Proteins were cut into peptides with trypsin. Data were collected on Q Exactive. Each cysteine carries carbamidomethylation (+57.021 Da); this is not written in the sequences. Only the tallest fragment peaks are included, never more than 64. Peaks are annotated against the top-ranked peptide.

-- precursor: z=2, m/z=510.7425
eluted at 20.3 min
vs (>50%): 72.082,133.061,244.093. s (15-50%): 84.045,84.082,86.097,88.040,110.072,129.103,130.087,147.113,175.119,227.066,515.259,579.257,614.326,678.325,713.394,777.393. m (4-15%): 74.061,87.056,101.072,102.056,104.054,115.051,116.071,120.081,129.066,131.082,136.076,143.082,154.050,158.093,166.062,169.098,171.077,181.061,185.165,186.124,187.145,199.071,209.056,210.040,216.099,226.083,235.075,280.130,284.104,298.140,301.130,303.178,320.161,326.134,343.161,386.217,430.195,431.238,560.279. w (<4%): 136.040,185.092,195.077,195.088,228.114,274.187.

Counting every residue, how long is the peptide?
Residue count: 8.

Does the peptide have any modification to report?
Yes, record oxidation on M6.

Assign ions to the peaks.
175.12  y1 +R
303.18  y2 +Q
579.26  y4 +EM(+15.99)
678.33  y5 +V
777.39  y6 +V
244.09  b2 +DQ
343.16  b3 +V
158.09  y1-NH3
386.22  y3-CH4SO
515.26  y4-CH4SO
614.33  y5-CH4SO
713.39  y6-CH4SO
226.08  b2-H2O
227.07  b2-NH3
326.13  b3-NH3
88.04  a1
216.10  a2
72.08  imm V
84.05  imm E-H2O
101.07  imm Q
102.06  imm E
104.05  imm M

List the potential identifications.
  DQVVEM(+15.99)QR 99%

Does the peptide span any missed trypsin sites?
No site was missed.

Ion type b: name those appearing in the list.
b2 and b3.

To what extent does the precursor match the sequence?
The error is -0.1 ppm, given a calculated m/z of 510.7426.

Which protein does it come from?
Fibrinogen alpha chain (fga, A0A671UFZ0), residues 187 to 194.